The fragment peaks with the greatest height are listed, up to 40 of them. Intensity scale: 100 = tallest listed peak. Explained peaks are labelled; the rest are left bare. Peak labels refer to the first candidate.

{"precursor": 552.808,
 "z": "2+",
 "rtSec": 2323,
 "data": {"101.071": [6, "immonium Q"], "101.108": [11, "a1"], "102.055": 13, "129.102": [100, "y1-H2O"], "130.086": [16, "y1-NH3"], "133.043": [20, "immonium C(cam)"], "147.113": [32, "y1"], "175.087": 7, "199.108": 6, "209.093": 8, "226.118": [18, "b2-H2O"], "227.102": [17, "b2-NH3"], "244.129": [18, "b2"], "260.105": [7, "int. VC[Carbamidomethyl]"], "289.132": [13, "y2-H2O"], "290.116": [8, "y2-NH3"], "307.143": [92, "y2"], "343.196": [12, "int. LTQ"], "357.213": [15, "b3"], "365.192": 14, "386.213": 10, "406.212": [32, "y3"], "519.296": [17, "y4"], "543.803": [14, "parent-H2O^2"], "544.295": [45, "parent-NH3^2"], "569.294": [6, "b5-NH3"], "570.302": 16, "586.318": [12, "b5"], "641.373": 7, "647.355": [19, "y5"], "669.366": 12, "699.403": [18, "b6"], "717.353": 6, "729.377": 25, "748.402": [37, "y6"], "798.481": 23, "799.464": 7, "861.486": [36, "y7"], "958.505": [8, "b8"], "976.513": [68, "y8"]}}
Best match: KDLTQIVC[Carbamidomethyl]K (0.99)
Modifications: carbamidomethylation on C8
Monoisotopic mass: 1103.6009 Da
Explained intensity: 82%
Bond coverage: 8 of 8
Source protein: Uncharacterized protein (AXG93_942s1090, A0A176WEB0)
Organism: Marchantia polymorpha
Order not shown by the fragments: none

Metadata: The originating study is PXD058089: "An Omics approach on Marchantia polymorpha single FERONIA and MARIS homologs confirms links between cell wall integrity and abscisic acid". The sample under study is from Marchantia polymorpha. Experimental condition: run type: fraction series; material: thallus with rhizoids; pooled conditions: Tak-1, Tak-2, Mpfer-1, Mpmri-1; extract: strong cation exchange fractionation; fraction: SCX fraction 7. Protease used: trypsin. Spectra were recorded on Q Exactive Plus using HCD fragmentation.